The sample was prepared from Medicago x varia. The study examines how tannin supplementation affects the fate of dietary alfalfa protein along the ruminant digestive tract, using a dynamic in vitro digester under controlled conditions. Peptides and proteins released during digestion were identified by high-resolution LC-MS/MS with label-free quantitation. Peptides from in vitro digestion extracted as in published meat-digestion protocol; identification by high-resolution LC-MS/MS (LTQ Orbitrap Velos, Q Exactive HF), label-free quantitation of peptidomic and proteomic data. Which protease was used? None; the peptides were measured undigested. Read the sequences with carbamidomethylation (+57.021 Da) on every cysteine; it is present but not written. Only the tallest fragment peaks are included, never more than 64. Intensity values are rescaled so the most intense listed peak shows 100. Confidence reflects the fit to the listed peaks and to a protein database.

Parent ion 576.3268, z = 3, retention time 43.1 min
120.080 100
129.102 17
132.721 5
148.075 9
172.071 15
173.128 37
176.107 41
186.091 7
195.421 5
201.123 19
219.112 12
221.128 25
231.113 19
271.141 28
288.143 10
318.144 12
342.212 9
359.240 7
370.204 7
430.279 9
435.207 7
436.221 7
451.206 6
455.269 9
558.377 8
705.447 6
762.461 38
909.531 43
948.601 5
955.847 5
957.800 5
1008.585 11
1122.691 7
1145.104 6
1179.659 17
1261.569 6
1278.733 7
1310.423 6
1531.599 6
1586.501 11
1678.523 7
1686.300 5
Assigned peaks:
mz,ion
120.08,Imm-F
909.53,y8
762.46,y7
173.13,int SI-CO
271.14,int VGN
221.13,a2
231.11,b2-H2O
201.12,int SI
1179.66,y11
172.07,int GN
318.14,b3-H2O
1008.59,y9
455.27,y8(2+)
342.21,y3-NH3
430.28,y4
558.38,y5
1278.73,y12
359.24,y3
705.45,y6
Proposed sequence: FTSIVGNVFGFKALRA [99%]
Molecular formula: C82H127N21O20; Mass error: +1.1 ppm; Share of listed intensity explained: 68%; Order taken from the database: F1-I4, G6-N7, L14-A16